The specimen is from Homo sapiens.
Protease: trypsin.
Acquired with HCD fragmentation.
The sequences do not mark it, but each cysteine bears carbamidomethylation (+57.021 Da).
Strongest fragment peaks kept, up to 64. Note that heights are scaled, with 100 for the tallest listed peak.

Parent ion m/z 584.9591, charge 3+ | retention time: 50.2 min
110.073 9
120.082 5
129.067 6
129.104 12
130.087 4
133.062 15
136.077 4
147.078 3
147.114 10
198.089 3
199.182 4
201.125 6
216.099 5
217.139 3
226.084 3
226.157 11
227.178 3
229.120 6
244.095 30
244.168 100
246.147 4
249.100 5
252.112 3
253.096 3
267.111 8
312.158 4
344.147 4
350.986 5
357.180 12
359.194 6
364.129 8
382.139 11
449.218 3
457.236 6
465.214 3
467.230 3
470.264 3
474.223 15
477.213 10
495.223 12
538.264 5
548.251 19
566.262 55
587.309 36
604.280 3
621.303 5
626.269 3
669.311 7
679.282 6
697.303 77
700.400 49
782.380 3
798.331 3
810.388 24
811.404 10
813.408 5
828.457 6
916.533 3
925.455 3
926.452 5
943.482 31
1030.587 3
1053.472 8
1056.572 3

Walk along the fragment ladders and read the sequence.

The neutral mass calculated from the precursor m/z 584.9591 and charge 3+ is 1751.855 Da.

For the y series, read from the C-terminus and start from water plus a proton (19.018):
y1 147.114: +128.096 = K
y2 244.168: +97.054 = P
y3 359.194: +115.026 = D
y4 474.223: +115.029 = D
y5 587.309: +113.086 = L/I
y6 700.400: +113.091 = L/I
y7 828.457: +128.057 = Q
y8 943.482: +115.025 = a mass that would fit D
y9 1056.572: +113.090 = L/I
The gap from the last y ion to the whole peptide (MH+) is 696.29, which corresponds to a stretch of undetermined residues

We read the b series from the N-terminus, starting from a proton (1.007):
b2 267.111: +266.104 = a mass that would fit E + H
b3 382.139: +115.028 = D
b4 495.223: +113.084 = L/I
b5 566.262: +71.039 = A
b6 697.303: +131.041 = M
b7 810.388: +113.085 = L/I
b9 1053.472: +243.084 = a mass that would fit D + Q, or E + N, or G + W

What the steps support is [gap 266.104]DLAML[gap 115.025]QLLDDPK; they leave the rest open. Any L could be I.

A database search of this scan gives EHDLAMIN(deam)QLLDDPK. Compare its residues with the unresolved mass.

The gap of 266.104 is EH, calculated 266.102.
The gap of 115.025 is N(deam), calculated 115.027.
Its calculated mass is 1751.840 Da, and the precursor gives 1751.855.

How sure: strong
Lower-ranked matches: EHDLAMINQ(deam)LLDDPK (very weak)
Peak assignments for the leading candidate:
147.114	y1
244.168	y2
359.194	y3
474.223	y4
587.309	y5
700.400	y6
828.457	y7
943.482	y8
1056.572	y9
267.111	b2
382.139	b3
495.223	b4
566.262	b5
697.303	b6
810.388	b7
1053.472	b9
129.104	y1-H2O
130.087	y1-NH3
226.157	y2-H2O
926.452	y8-NH3
249.100	b2-H2O
364.129	b3-H2O
477.213	b4-H2O
548.251	b5-H2O
467.230	a4
538.264	a5
669.311	a6
199.182	internal-LL-CO
201.125	internal-DL-CO
216.099	internal-N(deam)Q-CO
227.178	internal-LL
229.120	internal-DL
244.095	internal-N(deam)Q
253.096	internal-HD
344.147	internal-LDD
357.180	internal-IN(deam)Q
457.236	internal-LLDD
470.264	internal-IN(deam)QL
110.073	immonium H